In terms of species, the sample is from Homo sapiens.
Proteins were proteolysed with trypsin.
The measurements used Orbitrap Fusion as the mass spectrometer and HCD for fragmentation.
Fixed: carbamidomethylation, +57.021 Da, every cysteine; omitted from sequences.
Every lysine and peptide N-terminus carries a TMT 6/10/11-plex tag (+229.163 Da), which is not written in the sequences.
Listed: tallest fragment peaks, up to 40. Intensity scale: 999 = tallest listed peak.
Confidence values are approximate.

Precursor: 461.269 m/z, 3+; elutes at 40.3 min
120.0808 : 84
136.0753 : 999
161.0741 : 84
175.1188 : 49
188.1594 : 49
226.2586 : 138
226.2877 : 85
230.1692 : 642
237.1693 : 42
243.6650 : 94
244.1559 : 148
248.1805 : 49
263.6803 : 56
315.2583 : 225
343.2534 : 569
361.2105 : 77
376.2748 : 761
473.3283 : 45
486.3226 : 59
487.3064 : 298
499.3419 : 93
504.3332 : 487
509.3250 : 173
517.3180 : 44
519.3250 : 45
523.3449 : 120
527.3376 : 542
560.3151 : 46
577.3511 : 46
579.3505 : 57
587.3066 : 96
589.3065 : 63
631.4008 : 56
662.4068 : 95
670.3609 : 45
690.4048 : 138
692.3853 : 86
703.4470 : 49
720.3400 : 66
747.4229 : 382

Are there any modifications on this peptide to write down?
Modifications to report: none.

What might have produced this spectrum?
LPSYGMQK (secure, 99%)

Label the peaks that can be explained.
imm(Y): 136.0753
tag ion: 230.1692
y2-NH3++: 244.1559
a1: 315.2583
b1: 343.2534
y1: 376.2748
y2-H2O: 486.3226
y2-NH3: 487.3064
a3: 499.3419
y2: 504.3332
b3-H2O: 509.3250
b3: 527.3376
a4: 662.4068
b4: 690.4048
b5: 747.4229

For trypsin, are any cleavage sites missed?
It has none.

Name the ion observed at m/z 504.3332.
Peak m/z 504.3332 -> y2: the last 2 residues (QK), charge 1+.

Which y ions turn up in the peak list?
y1 and y2.

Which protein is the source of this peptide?
ATP-dependent DNA/RNA helicase DHX36 (DHX36, Q9H2U1), residues 207 to 214.